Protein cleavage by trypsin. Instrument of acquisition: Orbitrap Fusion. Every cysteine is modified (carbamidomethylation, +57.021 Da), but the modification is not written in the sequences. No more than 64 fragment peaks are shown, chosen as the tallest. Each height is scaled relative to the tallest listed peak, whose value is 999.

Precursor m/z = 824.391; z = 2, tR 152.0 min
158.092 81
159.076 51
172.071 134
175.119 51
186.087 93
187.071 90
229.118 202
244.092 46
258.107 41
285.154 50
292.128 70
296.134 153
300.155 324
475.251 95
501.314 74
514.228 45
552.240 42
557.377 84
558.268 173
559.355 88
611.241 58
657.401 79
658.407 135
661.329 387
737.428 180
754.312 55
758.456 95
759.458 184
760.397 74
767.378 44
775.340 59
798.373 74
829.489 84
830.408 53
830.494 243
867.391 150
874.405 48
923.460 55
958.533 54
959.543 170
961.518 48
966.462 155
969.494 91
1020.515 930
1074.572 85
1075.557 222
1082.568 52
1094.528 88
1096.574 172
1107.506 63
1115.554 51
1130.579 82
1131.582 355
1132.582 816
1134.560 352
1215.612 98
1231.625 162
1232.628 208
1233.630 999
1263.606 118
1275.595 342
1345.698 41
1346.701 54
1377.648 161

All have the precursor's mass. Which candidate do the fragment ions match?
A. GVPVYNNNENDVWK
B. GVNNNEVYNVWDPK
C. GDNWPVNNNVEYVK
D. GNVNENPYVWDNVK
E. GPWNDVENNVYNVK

The answer is D. Matched b and y ions: 1 for A, 3 for B, 0 for C, 10 for D and 0 for E.

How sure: 99%
Peak identities:
y8: 1020.515
y5: 661.329
y9: 1134.560
y11: 1377.648
b2: 172.071
y10: 1263.606
y4: 475.251
y6: 760.397
PYVWDN internal: 775.340
b6-NH3: 611.241
y7: 923.460
b5: 514.228